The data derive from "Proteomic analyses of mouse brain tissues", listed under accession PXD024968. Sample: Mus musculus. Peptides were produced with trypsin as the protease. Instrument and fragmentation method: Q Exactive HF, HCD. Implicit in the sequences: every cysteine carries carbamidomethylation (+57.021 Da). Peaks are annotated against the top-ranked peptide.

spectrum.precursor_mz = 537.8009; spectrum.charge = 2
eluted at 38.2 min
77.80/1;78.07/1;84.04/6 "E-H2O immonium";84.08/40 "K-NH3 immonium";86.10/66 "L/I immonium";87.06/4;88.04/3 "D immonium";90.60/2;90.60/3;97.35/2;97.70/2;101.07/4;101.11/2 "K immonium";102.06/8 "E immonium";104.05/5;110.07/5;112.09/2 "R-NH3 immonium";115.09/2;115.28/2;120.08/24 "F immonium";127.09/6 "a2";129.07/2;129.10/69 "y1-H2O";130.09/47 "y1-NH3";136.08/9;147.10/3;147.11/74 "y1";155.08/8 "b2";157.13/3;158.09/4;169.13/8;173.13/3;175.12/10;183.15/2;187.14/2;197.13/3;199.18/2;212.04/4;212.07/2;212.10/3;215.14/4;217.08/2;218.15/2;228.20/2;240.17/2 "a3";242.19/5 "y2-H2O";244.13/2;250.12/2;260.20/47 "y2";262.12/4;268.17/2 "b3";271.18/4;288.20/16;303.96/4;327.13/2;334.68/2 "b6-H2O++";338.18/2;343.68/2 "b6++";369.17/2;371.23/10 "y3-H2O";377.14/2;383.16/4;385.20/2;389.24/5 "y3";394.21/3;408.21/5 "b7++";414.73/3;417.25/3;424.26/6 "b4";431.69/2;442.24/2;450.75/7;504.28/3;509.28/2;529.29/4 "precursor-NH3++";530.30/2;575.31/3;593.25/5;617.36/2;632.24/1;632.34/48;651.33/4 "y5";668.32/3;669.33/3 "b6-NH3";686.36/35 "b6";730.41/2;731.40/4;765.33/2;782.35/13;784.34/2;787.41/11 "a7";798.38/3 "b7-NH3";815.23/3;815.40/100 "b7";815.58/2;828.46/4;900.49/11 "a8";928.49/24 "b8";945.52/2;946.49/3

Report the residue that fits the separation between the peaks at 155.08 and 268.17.
It works out to 113.09, which fits leucine or isoleucine (L/I) (residue mass 113.08).

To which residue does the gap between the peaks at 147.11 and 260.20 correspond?
Difference 113.09, in line with leucine or isoleucine (L/I) (residue mass 113.08).

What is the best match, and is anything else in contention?
GPIRFDEIK
Estimated confidence: 99%